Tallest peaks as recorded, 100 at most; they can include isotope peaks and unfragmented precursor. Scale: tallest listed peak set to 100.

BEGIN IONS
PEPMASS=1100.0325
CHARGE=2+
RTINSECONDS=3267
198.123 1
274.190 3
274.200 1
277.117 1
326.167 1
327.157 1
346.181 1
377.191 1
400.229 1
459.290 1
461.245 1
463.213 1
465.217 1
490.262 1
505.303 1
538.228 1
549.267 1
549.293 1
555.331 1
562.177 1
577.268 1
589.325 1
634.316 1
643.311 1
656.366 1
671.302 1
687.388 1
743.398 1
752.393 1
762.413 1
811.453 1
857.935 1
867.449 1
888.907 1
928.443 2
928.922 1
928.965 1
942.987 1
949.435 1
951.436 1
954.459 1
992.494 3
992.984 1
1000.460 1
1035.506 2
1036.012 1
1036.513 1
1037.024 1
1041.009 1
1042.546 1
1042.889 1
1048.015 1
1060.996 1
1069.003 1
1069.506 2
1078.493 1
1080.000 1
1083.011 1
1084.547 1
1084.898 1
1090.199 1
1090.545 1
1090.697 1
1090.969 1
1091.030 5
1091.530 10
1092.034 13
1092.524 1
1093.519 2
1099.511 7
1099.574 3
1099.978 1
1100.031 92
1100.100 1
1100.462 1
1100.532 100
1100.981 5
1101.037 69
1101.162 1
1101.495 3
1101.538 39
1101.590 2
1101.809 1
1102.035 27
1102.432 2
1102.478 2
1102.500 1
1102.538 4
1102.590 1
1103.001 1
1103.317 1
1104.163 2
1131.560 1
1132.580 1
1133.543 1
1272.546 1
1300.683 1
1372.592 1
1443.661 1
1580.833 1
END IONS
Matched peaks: 274.190 y2, 490.262 y4, 589.325 y5, 752.393 y6, 954.459 y8, 1035.506 y18^2, 1036.012 y18^2 iso1, 1036.513 y18^2 iso2, 1091.030 p-H2O^2, 1091.530 p-NH3^2, 1092.034 p-NH3^2 iso1, 1100.031 p^2, 1100.532 p^2 iso1, 1101.037 p^2 iso2, 1101.538 p^2 iso3, 1131.560 b10, 1443.661 y12
Top hit: ESKPLNSFEVNSDYVTDVR
Match confidence: very strong
Competing matches: n/a
Modified residues: none | Monoisotopic mass: 2198.0491 Da | Error: +0.6 ppm | Intensity explained: 72% | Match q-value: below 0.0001 | Observed mass: 2198.050 Da | Residues whose order the peaks leave open: S2-S7, F8-V10, S12-D13, T16-D17, V18-R19

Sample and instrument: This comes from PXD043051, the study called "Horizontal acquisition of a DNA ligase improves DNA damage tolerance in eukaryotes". The sample analysed here came from Adineta vaga. Experimental condition: material: whole animal soluble protein extract. Digestion enzyme: trypsin. Which instrument? timsTOF Pro.